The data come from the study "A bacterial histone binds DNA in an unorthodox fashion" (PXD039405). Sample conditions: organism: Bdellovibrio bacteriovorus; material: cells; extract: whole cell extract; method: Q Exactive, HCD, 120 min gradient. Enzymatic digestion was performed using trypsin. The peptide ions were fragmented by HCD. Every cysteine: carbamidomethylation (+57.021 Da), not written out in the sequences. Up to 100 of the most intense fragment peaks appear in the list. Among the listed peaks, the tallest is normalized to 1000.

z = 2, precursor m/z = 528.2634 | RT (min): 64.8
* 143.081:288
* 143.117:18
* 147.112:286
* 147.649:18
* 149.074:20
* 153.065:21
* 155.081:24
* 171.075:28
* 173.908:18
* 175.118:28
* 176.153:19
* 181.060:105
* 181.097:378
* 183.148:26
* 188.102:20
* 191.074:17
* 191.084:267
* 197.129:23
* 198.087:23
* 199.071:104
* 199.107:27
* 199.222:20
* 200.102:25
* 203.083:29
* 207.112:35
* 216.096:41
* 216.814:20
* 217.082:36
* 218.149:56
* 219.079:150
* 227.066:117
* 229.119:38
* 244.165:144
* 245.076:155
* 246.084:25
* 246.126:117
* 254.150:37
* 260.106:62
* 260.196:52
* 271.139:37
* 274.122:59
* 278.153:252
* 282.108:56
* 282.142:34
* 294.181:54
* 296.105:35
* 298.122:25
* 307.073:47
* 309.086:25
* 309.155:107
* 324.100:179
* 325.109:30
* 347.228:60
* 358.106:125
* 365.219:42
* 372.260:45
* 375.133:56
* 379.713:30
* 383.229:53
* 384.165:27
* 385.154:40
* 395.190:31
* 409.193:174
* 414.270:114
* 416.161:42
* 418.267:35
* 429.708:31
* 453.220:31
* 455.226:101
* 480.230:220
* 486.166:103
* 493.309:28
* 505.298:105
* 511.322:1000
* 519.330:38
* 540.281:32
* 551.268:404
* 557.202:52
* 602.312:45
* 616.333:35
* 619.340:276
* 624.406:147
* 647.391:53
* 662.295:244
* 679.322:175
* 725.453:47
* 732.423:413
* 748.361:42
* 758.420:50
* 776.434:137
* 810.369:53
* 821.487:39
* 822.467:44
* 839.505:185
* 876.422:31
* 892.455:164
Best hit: YCINSASLK (very strong)
Modifications: only the fixed ones
Chemical formula: C45H74N12O15S
Precursor error: +0.5 ppm
Share of listed intensity explained: 20%
Bonds covered: 8 of 8
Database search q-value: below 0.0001
Neutral mass: 1054.512 Da
Identified fragments:
m/z 147.11: y1
m/z 260.20: y2
m/z 347.23: y3
m/z 418.27: y4
m/z 505.30: y5
m/z 619.34: y6
m/z 732.42: y7
m/z 892.46: y8
m/z 324.10: b2
m/z 602.31: y6-NH3
m/z 296.11: a2
m/z 409.19: a3
Further peaks fit a co-eluting peptide: EDMQAAMMK/2 at m/z 527.72, with b2 245.08, y2 278.15, y4 480.23, y5 551.27, y6 679.32, y7 810.37